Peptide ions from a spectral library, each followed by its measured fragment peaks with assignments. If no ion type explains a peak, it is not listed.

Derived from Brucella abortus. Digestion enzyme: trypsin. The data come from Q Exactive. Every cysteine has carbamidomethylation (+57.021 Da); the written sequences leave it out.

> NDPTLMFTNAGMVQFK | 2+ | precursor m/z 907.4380
120.082 0.045 [imm(F)]
129.103 0.052 [y1-H2O]
147.113 0.069 [y1]
171.113 0.180 [int. PT-CO]
181.097 0.416 [int. PT-H2O]
199.108 0.340 [int. PT]
202.082 0.050 [a2]
230.078 0.199 [b2]
294.181 0.542 [y2]
312.192 0.301 [int. PTL]
327.129 0.069 [b3]
359.173 0.035 [int. MVQ]
404.228 0.072 [y3-H2O]
405.214 0.215 [y3-NH3]
410.166 0.245 [b4-H2O]
411.154 0.183 [b4-NH3]
422.240 0.242 [y3]
427.222 0.036 [int. DPTL]
428.179 0.070 [b4]
443.234 0.122 [int. PTLM]
521.307 0.272 [y4]
523.253 0.248 [b5-H2O]
541.267 0.204 [b5]
652.351 0.060 [y5]
672.301 0.143 [b6]
709.370 0.331 [y6]
780.407 0.227 [y7]
783.891 0.042 [y14-H2O^2]
792.894 0.114 [y14^2]
819.362 0.044 [b7]
894.454 0.304 [y8]
995.504 0.591 [y9]
1124.561 0.043 [y10-H2O]
1125.538 0.064 [y10-NH3]
1142.569 1.000 [y10]
1256.585 0.072 [y11-NH3]
1273.610 0.854 [y11]
1386.687 0.345 [y12]
1487.738 0.167 [y13]
1584.785 0.066 [y14]
ID confidence: confident, 99%

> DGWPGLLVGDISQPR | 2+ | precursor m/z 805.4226
155.082 0.258 [int. PG]
159.092 0.699 [imm(W)]
175.119 0.034 [y1]
268.166 0.477 [int. PGL]
272.172 0.179 [y2]
341.125 0.040 [b3-H2O]
359.135 0.122 [b3]
381.249 0.313 [int. PGLL]
383.198 0.030 [y3-NH3]
480.319 0.125 [int. PGLLV]
487.262 0.114 [y4]
600.350 0.356 [y5]
626.365 0.248 [y12^2]
715.372 0.098 [y6]
772.402 1.000 [y7]
871.464 0.741 [y8]
984.555 0.489 [y9]
1097.629 0.048 [y10]
1154.643 0.192 [y11]
1251.710 0.619 [y12]
ID confidence: confident, 99%

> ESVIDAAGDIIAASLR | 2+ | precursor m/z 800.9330
175.120 0.051 [y1]
199.072 0.235 [b2-H2O]
217.082 0.157 [b2]
229.118 0.040 [int. ID]
298.141 0.451 [b3-H2O]
300.157 0.045 [int. IDA]
315.131 0.030 [int. DAAG]
316.151 0.196 [b3]
328.185 0.099 [int. VID]
375.237 0.107 [y3]
411.223 0.043 [b4-H2O]
446.273 0.055 [y4]
517.311 0.169 [y5]
526.252 0.050 [b5-H2O]
597.291 0.039 [b6-H2O]
630.396 0.187 [y6]
743.482 0.265 [y7]
858.503 0.130 [y8]
915.526 0.818 [y9]
986.565 0.682 [y10]
1057.603 0.571 [y11]
1172.629 1.000 [y12]
1285.709 0.441 [y13]
ID confidence: confident, 99%